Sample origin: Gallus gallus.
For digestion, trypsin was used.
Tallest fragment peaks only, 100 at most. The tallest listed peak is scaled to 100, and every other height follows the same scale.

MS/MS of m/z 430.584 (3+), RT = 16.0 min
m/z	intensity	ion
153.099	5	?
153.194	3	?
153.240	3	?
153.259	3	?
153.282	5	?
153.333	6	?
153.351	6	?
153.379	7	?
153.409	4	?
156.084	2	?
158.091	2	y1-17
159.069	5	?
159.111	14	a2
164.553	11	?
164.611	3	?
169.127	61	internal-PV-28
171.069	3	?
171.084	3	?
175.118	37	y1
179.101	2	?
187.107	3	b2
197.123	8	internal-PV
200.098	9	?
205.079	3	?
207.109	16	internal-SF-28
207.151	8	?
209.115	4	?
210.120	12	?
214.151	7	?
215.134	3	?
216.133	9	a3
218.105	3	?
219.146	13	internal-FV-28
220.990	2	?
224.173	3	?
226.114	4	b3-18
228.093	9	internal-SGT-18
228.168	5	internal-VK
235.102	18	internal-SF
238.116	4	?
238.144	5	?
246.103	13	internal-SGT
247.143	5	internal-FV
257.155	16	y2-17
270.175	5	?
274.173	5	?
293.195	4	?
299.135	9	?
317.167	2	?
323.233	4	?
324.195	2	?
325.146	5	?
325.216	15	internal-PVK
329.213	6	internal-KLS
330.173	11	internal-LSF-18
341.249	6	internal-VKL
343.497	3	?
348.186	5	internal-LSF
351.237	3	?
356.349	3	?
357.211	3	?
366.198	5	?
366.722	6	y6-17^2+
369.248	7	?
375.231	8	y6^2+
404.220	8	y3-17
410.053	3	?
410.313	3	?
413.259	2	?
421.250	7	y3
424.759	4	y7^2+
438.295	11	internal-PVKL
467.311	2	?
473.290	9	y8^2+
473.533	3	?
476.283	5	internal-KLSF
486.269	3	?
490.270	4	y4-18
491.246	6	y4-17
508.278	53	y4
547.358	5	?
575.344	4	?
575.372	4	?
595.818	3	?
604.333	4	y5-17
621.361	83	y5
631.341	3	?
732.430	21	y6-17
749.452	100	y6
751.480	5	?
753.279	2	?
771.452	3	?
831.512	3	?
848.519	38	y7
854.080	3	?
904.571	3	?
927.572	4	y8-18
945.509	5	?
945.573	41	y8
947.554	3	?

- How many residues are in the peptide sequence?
  Peptide length = 12 residues.

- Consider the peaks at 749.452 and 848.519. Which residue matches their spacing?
  The difference is 99.067, which corresponds to valine (V), residue mass 99.068.

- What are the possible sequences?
  VSGTPVKLSFVR
ID confidence: almost certain